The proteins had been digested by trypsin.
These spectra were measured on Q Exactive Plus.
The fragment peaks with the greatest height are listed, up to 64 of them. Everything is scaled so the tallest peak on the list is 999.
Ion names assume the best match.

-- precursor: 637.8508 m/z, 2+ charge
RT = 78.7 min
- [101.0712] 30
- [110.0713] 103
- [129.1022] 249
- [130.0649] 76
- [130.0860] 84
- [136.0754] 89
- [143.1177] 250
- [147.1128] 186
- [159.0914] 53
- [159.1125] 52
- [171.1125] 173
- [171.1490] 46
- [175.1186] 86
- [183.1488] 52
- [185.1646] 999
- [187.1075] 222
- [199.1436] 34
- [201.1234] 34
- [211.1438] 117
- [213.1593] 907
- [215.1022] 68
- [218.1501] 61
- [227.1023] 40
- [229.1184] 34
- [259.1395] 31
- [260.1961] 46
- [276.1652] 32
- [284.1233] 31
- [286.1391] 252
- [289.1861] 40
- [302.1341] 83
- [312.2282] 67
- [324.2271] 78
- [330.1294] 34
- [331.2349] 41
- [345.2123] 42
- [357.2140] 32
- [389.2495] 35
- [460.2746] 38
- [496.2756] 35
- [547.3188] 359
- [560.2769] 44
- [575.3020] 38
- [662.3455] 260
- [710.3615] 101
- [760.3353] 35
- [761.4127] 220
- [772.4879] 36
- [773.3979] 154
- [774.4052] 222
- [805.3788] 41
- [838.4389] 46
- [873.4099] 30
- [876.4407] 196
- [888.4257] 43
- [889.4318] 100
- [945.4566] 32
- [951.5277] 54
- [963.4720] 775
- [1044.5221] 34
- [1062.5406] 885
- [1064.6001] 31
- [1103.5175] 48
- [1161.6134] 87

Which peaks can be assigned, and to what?
y1 +R at 175.1186; y2 +T at 276.1652; y3 +I at 389.2495; y5 +GT at 547.3188; y6 +D at 662.3455; y7 +V at 761.4127; y8 +D at 876.4407; y9 +S at 963.4720; y10 +V at 1062.5406; y11 +V at 1161.6134; b2 +IV at 213.1593; b3 +V at 312.2282; y2-NH3 at 259.1395; y9-H2O at 945.4566; y10-H2O at 1044.5221; b5-H2O at 496.2756; a2 at 185.1646; internal VS-CO at 159.1125; internal VV-CO at 171.1490; internal VS at 187.1075; internal VV at 199.1436; internal DV at 215.1022; internal VSD-H2O at 284.1233; internal VSD at 302.1341; internal DVD at 330.1294

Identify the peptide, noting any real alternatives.
IVVSDVDGTITR
Estimated probability: 0.99